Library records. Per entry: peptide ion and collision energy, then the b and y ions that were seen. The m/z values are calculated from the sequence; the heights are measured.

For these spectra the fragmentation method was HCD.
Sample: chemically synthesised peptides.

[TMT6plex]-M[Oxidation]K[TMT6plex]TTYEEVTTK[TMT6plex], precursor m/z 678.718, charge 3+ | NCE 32
<peaks>
239.165 (1.0) = y2++
289.689 (2.0) = y3++
367.735 (5.0) = b2++
376.276 (30.0) = y1+
377.206 (3.0) = b1+
418.259 (9.0) = b3++
468.783 (16.0) = b4++
477.323 (44.0) = y2+
550.315 (19.0) = b5++
578.371 (100.0) = y3+
614.836 (36.0) = b6++
677.440 (47.0) = y4+
728.892 (49.0) = b8++
779.415 (18.0) = b9++
806.482 (37.0) = y5+
829.474 (24.0) = y10++
935.525 (26.0) = y6+
1098.588 (21.0) = y7+
1099.622 (12.0) = b5+
1199.636 (12.0) = y8+
1228.665 (2.0) = b6+
1300.683 (4.0) = y9+
1357.707 (2.0) = b7+
1456.776 (2.0) = b8+
1658.871 (1.0) = b10+
</peaks>

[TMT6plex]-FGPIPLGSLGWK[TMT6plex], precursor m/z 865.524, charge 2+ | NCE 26
<peaks>
376.276 (27.0) = y1+
377.239 (46.0) = b1+
434.260 (29.0) = b2+
531.313 (3.0) = b3+
543.829 (13.0) = y8++
562.355 (8.0) = y2+
619.377 (21.0) = y3+
644.397 (100.0) = b4+
648.898 (1.0) = y10++
677.408 (15.0) = y11++
732.461 (8.0) = y4+
819.493 (8.0) = y5+
854.534 (19.0) = b6+
876.514 (22.0) = y6+
911.555 (5.0) = b7+
989.598 (3.0) = y7+
998.587 (6.0) = b8+
1086.651 (92.0) = y8+
1111.671 (10.0) = b9+
1168.693 (6.0) = b10+
1199.735 (1.0) = y9+
1296.788 (15.0) = y10+
1353.809 (30.0) = y11+
1354.772 (22.0) = b11+
</peaks>

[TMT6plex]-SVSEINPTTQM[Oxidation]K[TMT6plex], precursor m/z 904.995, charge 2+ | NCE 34
<peaks>
317.202 (46.7) = b1+
376.276 (33.3) = y1+
416.271 (46.7) = b2+
503.303 (26.7) = b3+
523.311 (10.0) = y2+
632.345 (100.0) = b4+
651.370 (6.7) = y3+
745.429 (60.0) = b5+
752.417 (6.7) = y4+
859.472 (90.0) = b6+
950.518 (23.3) = y6+
956.525 (3.3) = b7+
1057.573 (6.7) = b8+
1064.561 (10.0) = y7+
1158.620 (3.3) = b9+
1177.645 (3.3) = y8+
1286.679 (3.3) = b10+
1393.719 (3.3) = y10+
</peaks>

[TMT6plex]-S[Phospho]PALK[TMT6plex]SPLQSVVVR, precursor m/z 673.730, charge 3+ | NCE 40
<peaks>
175.119 (100.0) = y1+
274.187 (11.0) = y2+
373.256 (10.0) = y3+
397.169 (84.0) = b1+
449.279 (2.0) = y8++
472.324 (7.0) = y4+
518.304 (13.0) = b5++
559.356 (16.0) = y5+
561.820 (13.0) = b6++
565.258 (8.0) = b3+
666.888 (12.0) = b8++
671.424 (21.0) = y10++
678.343 (5.0) = b4+
687.415 (18.0) = y6+
727.966 (21.0) = y11++
730.918 (7.0) = b9++
763.485 (12.0) = y12++
774.434 (4.0) = b10++
800.499 (7.0) = y7+
812.011 (96.0) = y13++
897.552 (40.0) = y8+
984.584 (31.0) = y9+
1341.842 (3.0) = y10+
</peaks>